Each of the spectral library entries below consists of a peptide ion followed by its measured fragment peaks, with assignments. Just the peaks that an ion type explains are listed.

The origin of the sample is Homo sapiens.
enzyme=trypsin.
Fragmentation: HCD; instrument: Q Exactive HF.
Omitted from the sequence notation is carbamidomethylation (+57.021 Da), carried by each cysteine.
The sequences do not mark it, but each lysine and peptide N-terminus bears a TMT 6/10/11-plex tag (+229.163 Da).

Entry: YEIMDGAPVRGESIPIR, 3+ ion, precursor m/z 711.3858
1106.632(217) [y10-NH3]
1009.487(239) [b7]
981.495(89) [a7]
938.449(288) [b6]
910.510(156) [y8-NH3]
881.427(541) [b5]
874.447(96) [b14++]
817.905(198) [b13++]
774.390(129) [b12++]
771.436(323) [y7]
766.400(113) [b4]
635.360(392) [b3]
626.362(829) [y12++]
607.362(446) [a3]
585.372(168) [y5]
553.820(97) [y10-NH3++]
522.277(475) [b2]
494.282(117) [a2]
393.234(152) [b1]
385.256(179) [y3]
368.229(284) [y3-NH3]
365.239(115) [a1]
271.176(94) [y2-NH3]
230.170(999) [whole tag]
211.144(117) [internal IP]
197.128(97) [internal PV]
183.149(283) [internal IP-CO]
175.119(858) [y1]
169.134(176) [internal PV-CO]
158.092(130) [y1-NH3]
136.076(224) [immonium Y]
112.087(87) [immonium R-NH3]
Confidence: 0.99

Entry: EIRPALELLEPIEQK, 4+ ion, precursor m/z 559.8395
1264.783(45) [b9]
1236.787(35) [a9]
1151.699(160) [b8]
1123.704(54) [a8]
1038.614(233) [b7]
1021.588(85) [b7-NH3]
1010.620(65) [a7]
892.545(33) [b6-NH3]
843.514(47) [y5]
779.461(96) [b5-NH3]
746.458(80) [y4]
745.943(68) [b11++]
697.416(819) [b10++]
633.376(559) [y3]
632.895(633) [b9++]
628.398(42) [b3]
615.366(240) [y3-H2O]
611.371(62) [b3-NH3]
576.353(833) [b8++]
519.811(999) [b7++]
504.334(476) [y2]
487.308(269) [y2-NH3]
486.324(51) [y2-H2O]
455.289(79) [b6++]
411.224(33) [internal PALE]
398.748(36) [b5++]
376.276(677) [y1]
359.213(71) [b1]
354.716(43) [b4-NH3++]
340.187(46) [internal LEP]
244.158(83) [y2-NH3++]
243.134(87) [internal LE]
230.170(394) [whole tag]
215.139(38) [internal LE-CO]
211.144(111) [internal PI]
183.149(410) [internal PI-CO]
Confidence: 0.99

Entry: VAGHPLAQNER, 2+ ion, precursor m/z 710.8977
1092.554(343) [y10]
1021.517(192) [y9]
964.496(90) [y8]
875.529(44) [b7]
827.437(608) [y7]
810.410(163) [y7-NH3]
804.493(68) [b6]
776.497(42) [a6]
730.384(52) [y6]
691.409(42) [b5]
653.325(78) [internal PLAQNE]
617.300(111) [y5]
594.356(572) [b4]
566.361(460) [a4]
546.263(48) [y4]
524.283(51) [internal PLAQN]
457.297(480) [b3]
438.268(88) [b7++]
418.205(58) [y3]
410.240(104) [internal PLAQ]
402.750(96) [b6++]
401.178(89) [y3-NH3]
400.276(287) [b2]
372.281(60) [a2]
346.208(50) [b5++]
329.238(416) [b1]
304.161(52) [y2]
301.244(401) [a1]
282.181(92) [internal PLA]
266.125(97) [internal AGH]
244.093(41) [internal NE]
235.119(37) [internal HP]
230.170(999) [whole tag]
226.082(36) [internal NE-H2O]
211.144(93) [internal PL]
200.103(40) [internal AQ]
195.088(44) [internal GH]
183.149(122) [internal PL-CO]
175.119(309) [y1]
158.092(73) [y1-NH3]
110.072(184) [immonium H]
Confidence: 0.99

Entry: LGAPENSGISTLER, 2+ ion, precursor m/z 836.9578
1330.660(242) [y13]
1273.641(40) [y12]
1202.601(329) [y11]
1105.548(36) [y10]
1068.590(39) [b9]
1040.594(33) [a9]
976.505(123) [y9]
959.478(37) [y9-NH3]
955.505(197) [b8]
898.483(48) [b7]
862.463(64) [y8]
811.452(62) [b6]
775.430(52) [y7]
697.408(97) [b5]
669.412(38) [a5]
605.325(61) [y5]
518.293(34) [y4]
485.199(32) [internal PENSG]
471.313(425) [b3]
443.317(255) [a3]
417.245(34) [y3]
400.275(443) [b2]
343.253(213) [b1]
341.145(115) [internal PEN]
315.259(225) [a1]
287.135(48) [y2-NH3]
230.170(999) [whole tag]
227.103(97) [internal PE]
226.119(45) [internal GAP]
215.139(51) [internal TL]
199.108(58) [internal PE-CO]
175.119(417) [y1]
158.092(70) [y1-NH3]
112.087(52) [immonium R-NH3]
Confidence: 0.99

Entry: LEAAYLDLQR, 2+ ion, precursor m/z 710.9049
1078.553(172) [y9]
1005.546(556) [b7]
949.510(205) [y8]
890.519(75) [b6]
878.473(82) [y7]
807.437(57) [y6]
777.434(486) [b5]
749.440(147) [a5]
644.373(35) [y5]
614.371(710) [b4]
586.377(74) [a4]
543.334(370) [b3]
531.289(71) [y4]
515.340(73) [a3]
514.262(61) [y4-NH3]
472.297(466) [b2]
444.302(125) [a2]
416.261(863) [y3]
399.235(72) [y3-NH3]
392.181(104) [internal YLD]
343.254(259) [b1]
315.259(230) [a1]
306.145(46) [internal AAY]
303.177(82) [y2]
286.151(158) [y2-NH3]
272.124(70) [internal EAA]
242.150(92) [internal LQ]
235.108(46) [internal AY]
230.170(999) [whole tag]
229.118(74) [internal LD]
201.123(88) [internal LD-CO]
175.119(717) [y1]
158.092(138) [y1-NH3]
136.076(365) [immonium Y]
112.087(84) [immonium R-NH3]
Confidence: 0.99